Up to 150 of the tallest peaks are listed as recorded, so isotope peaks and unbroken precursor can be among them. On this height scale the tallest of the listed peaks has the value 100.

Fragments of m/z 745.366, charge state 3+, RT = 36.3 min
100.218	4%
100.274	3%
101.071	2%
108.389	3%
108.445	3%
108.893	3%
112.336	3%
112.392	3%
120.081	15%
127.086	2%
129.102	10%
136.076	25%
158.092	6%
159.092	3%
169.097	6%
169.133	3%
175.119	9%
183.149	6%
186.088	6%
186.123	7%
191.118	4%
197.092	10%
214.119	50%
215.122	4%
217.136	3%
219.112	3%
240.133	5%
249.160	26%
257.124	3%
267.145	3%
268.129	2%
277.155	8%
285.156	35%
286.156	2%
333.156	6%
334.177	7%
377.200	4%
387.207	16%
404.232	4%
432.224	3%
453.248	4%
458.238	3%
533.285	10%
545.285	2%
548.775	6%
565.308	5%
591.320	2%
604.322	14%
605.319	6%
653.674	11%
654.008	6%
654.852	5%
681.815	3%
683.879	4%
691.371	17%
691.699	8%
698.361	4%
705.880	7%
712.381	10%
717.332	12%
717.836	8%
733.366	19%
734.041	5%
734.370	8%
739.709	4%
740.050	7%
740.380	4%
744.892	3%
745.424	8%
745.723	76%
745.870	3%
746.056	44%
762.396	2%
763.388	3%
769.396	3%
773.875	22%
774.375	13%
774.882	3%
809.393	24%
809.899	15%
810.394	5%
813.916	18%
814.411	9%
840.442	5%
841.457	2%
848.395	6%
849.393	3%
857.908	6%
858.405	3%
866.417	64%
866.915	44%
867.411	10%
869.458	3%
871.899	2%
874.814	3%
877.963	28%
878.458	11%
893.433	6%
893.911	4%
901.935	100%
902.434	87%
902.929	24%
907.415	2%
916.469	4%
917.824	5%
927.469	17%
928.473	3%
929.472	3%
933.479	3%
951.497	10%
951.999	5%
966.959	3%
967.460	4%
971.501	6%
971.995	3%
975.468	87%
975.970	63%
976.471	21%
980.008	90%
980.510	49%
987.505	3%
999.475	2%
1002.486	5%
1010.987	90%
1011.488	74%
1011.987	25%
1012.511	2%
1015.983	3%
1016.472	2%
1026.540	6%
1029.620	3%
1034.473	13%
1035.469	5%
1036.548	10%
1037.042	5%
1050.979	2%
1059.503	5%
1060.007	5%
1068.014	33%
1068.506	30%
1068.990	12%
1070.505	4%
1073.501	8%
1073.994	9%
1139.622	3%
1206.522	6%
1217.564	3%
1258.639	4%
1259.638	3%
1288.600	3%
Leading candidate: VNAFANALARGDWDEAGVAMR, near certain, 99%
Mods: none | Elemental formula: C96H148N30O30S | Explained intensity: 58% | Cleavages seen: 17 of 20 | From protein: Galactokinase (Amuc_0969, B2UQR6) | Protein positions: 280-300 | Species: Akkermansia muciniphila | Precursor neutral mass: 2233.076 Da
Ions assigned: 120.08 imm(F), 158.09 y1-NH3, 159.09 imm(W), 175.12 y1, 186.09 NA internal, 186.12 a2, 191.12 AF-CO internal, 197.09 b2-NH3, 214.12 b2, 215.12 b2 M+1, 219.11 AF internal, 257.12 ANA internal, 267.15 y5^2, 268.13 b3-NH3, 285.16 b3, 286.16 b3 M+1, 333.16 NAF internal, 377.20 y3, 404.23 a4, 432.22 b4, 533.29 y5, 604.32 y6, 681.82 y12^2, 717.33 y13^2, 717.84 y13^2 M+1, 733.37 y7, 734.37 y7 M+1, 773.88 y14^2, 774.38 y14^2 M+1, 774.88 y14^2 M+2, 809.39 y15^2, 809.90 y15^2 M+1, 810.39 y15^2 M+2, 848.40 y8, 849.39 y8 M+1, 857.91 y16-NH3^2, 858.41 y16-NH3^2 M+1, 866.42 y16^2, 866.92 y16^2 M+1, 867.41 y16^2 M+2, 901.94 y17^2, 902.43 y17^2 M+1, 902.93 y17^2 M+2, 966.96 y18-NH3^2, 967.46 y18-NH3^2 M+1, 975.47 y18^2, 975.97 y18^2 M+1, 976.47 y18^2 M+2, 1010.99 y19^2, 1011.49 y19^2 M+1, 1011.99 y19^2 M+2, 1034.47 y9, 1035.47 y9 M+1, 1059.50 y20-NH3^2, 1060.01 y20-NH3^2 M+1, 1068.01 y20^2, 1206.52 y11
Another precursor seems to contribute: YLGFKTDRDIVSQFYNIR/3 at m/z 745.73, with 277.16 b2, 334.18 b3, 565.31 y4, 712.38 y5, 840.44 y6, 927.47 y7, 1026.54 y8, 1139.62 y9

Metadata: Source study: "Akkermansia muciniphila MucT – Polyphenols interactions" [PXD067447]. The origin of the sample is Akkermansia muciniphila ATCC BAA-835. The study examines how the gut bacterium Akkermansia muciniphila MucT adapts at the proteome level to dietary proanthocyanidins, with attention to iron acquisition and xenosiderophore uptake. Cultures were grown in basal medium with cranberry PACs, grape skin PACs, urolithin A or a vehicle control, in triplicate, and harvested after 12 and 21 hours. Recorded for this sample: strain: MucT (ATCC BAA-835); material: cells; medium: basal medium; treatment: vehicle control; time: 21 h. The sample was digested using trypsin. Instrument and fragmentation method: Orbitrap Exploris 480, HCD.